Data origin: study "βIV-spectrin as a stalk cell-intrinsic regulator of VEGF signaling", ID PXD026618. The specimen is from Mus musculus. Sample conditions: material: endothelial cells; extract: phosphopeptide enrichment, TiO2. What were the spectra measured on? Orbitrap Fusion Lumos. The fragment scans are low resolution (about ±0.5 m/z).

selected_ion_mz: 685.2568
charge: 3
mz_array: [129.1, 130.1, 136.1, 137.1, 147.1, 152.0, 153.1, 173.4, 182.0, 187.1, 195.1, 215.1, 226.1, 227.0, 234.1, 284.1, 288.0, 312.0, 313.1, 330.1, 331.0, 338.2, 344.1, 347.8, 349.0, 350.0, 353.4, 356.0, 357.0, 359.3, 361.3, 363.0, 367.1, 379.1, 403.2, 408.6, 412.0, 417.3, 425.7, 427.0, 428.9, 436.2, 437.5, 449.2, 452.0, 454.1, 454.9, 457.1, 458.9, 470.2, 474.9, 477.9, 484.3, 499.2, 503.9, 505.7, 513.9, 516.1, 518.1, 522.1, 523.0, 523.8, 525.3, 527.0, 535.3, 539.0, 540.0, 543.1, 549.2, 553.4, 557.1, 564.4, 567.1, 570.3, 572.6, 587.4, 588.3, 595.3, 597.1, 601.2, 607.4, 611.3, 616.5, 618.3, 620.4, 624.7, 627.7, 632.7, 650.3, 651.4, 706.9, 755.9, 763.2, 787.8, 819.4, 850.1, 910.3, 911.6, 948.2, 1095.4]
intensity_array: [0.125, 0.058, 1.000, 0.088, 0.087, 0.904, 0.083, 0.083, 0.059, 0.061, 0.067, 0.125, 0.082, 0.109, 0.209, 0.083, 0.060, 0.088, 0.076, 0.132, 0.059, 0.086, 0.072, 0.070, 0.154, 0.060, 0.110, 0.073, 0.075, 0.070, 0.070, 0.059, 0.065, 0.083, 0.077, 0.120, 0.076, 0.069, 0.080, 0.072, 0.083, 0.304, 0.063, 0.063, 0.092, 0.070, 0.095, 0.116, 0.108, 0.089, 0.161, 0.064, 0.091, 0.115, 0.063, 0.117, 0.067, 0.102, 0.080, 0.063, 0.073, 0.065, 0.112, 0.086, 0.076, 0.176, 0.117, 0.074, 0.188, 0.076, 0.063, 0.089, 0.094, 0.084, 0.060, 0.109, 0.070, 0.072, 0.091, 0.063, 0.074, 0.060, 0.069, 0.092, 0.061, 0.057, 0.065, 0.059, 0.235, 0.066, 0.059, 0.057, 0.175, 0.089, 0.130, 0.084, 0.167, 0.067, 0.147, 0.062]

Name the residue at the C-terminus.
Residue: lysine (K).

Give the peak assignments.
147.1  y1
234.1  y2
349.0  y3
436.2  y4
549.2  y5
650.3  y6
763.2  y7
910.3  y8
567.1  b4
284.1  b4 2+
572.6  b8 2+
597.1  b9-H3PO4 2+
129.1  a1 or y1-H2O
651.4  y6 iso1

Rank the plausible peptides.
RDS(ph)QS(ph)S(ph)NEFLTISDSK
Chance of being right: 99%

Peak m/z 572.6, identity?
m/z 572.6 is labelled b8 2+, which refers to the first 8 residues (RDSQSSNE), charge 2+.

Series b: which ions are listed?
b4 and b8.

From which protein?
BMP-2-inducible protein kinase (Bmp2k, Q91Z96), residues 1008 to 1023.

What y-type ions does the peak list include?
y1, y2, y3, y4, y5, y6, y7 and y8.